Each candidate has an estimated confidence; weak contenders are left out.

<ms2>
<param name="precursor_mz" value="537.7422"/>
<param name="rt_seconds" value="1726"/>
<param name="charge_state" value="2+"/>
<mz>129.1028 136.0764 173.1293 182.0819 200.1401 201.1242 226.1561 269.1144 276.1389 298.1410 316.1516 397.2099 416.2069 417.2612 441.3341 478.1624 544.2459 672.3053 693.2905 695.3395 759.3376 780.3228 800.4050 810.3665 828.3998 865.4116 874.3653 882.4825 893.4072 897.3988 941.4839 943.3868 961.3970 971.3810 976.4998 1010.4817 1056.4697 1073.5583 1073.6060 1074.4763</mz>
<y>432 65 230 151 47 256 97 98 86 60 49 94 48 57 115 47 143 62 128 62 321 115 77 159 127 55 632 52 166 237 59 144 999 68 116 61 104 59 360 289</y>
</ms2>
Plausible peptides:
* LSDSQM[Oxidation]KSY | almost certain
Molecular formula: C44H71N11O18S
Matched intensity: 68%
Cleavages seen: 8 of 8
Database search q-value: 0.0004
From protein: General transcription factor 3C polypeptide 1 (GTF3C1, Q12789)
Location: 1439-1447
Residues whose order the peaks leave open: none
Peak assignments: 136.0764: Imm-Y, 173.1293: a2, 182.0819: y1, 201.1242: b2, 269.1144: y2, 276.1389: int M[Oxidation]K, 298.1410: b3-H2O, 316.1516: b3, 397.2099: y3, 478.1624: int DSQM[Oxidation], 544.2459: y4, 672.3053: y5, 695.3395: y6-CH4SO, 759.3376: y6, 810.3665: y7-CH4SO, 865.4116: a8, 874.3653: y7, 893.4072: b8, 897.3988: y8-CH4SO, 943.3868: y8-H2O, 961.3970: y8, 1074.4763: precursor

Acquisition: Sample species: Homo sapiens. HLA class I complexes immunoprecipitated with W6/32 antibody, eluted with acetic acid, peptides separated on ProSwift RP-1S into two pooled fractions (even/odd), label-free, Orbitrap Fusion Lumos. Conditions of this sample: strain: HCT116; material: colon cancer cells. The samples were not digested with a protease. Analysis was carried out on Orbitrap Fusion Lumos.